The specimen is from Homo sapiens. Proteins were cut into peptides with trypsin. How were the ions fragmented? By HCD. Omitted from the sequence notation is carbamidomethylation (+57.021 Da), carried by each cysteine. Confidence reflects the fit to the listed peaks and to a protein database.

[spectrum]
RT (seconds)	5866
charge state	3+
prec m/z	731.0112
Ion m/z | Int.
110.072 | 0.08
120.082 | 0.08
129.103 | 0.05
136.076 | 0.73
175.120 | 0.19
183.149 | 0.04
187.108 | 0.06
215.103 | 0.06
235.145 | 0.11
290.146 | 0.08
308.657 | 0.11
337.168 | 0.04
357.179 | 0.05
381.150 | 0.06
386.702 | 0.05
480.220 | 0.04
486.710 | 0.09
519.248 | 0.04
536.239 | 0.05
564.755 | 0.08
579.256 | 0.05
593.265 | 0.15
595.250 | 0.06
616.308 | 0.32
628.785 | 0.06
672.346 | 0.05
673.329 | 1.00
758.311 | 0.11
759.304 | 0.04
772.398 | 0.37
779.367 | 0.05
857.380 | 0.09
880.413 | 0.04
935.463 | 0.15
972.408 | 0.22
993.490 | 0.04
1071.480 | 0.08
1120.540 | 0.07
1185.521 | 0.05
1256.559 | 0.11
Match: NEHVDYVDVGGAYVGPTQN(deam)R
Probability correct: 0.95
Precursor error: +6.4 ppm | Intensity explained: 88% | Organism: Homo sapiens | Neutral mass: 2190.012 Da
Peak assignments:
m/z 175.12: y1
m/z 290.15: y2
m/z 519.25: y4
m/z 616.31: y5
m/z 308.66: y5(2+)
m/z 673.33: y6
m/z 337.17: y6(2+)
m/z 772.40: y7
m/z 386.70: y7(2+)
m/z 935.46: y8
m/z 1120.54: y11
m/z 381.15: b3
m/z 480.22: b4
m/z 595.25: b5
m/z 758.31: b6
m/z 857.38: b7
m/z 972.41: b8
m/z 486.71: b8(2+)
m/z 1071.48: b9
m/z 536.24: b9(2+)
m/z 564.76: b10(2+)
m/z 1185.52: b11
m/z 593.27: b11(2+)
m/z 1256.56: b12
m/z 628.79: b12(2+)
m/z 187.11: internal VD-CO
m/z 215.10: internal VD
m/z 110.07: immonium H
m/z 136.08: immonium Y